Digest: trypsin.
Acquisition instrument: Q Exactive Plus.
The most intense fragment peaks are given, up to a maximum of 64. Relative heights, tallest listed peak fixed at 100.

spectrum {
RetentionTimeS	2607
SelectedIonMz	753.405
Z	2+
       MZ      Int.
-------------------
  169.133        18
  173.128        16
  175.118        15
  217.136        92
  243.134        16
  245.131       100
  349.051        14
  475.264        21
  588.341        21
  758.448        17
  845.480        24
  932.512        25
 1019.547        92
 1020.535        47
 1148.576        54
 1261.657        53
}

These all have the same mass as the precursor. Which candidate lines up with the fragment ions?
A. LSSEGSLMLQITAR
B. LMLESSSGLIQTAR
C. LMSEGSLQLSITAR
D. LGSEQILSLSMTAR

Select B (LMLESSSGLIQTAR).

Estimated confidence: confident, 99%
Peaks accounted for: 175.118: y1, 475.264: y4, 588.341: y5, 758.448: y7, 845.480: y8, 932.512: y9, 1019.547: y10, 1148.576: y11, 1261.657: y12, 245.131: b2, 217.136: a2, 243.134: LE internal